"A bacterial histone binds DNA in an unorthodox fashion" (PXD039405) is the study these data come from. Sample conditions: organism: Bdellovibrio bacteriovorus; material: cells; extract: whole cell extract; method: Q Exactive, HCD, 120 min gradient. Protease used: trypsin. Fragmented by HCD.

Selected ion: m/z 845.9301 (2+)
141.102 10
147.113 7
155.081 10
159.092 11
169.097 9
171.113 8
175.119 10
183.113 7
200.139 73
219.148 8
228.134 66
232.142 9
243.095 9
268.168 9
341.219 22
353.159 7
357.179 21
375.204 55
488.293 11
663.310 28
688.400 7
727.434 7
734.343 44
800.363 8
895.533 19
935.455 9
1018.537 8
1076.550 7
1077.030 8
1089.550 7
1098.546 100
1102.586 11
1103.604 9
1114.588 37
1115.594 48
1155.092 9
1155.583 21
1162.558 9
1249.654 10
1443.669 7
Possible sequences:
  APSWFTALEAELPMK | good, 90%
Elemental formula: C79H119N17O22S
Backbone bonds with an ion: 6 of 14
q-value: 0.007
Protein: rRNA methyltransferase (Bd0690, Q6MPZ8)
Stretches of unproven order: A1-P2, S3-W4, T6-E11, P13-M14
Peak labels:
141.102 10 a2
147.113 7 y1
155.081 10 none
159.092 11 imm. W
169.097 9 b2
171.113 8 none
175.119 10 none
183.113 7 none
200.139 73 none
219.148 8 none
228.134 66 a3
232.142 9 none
243.095 9 none
268.168 9 none
341.219 22 none
353.159 7 none
357.179 21 none
375.204 55 y3
488.293 11 y4
663.310 28 none
688.400 7 none
727.434 7 none
734.343 44 none
800.363 8 none
895.533 19 none
935.455 9 none
1018.537 8 none
1076.550 7 none
1077.030 8 none
1089.550 7 none
1098.546 100 none
1102.586 11 y10
1103.604 9 none
1114.588 37 none
1115.594 48 none
1155.092 9 none
1155.583 21 none
1162.558 9 none
1249.654 10 y11
1443.669 7 none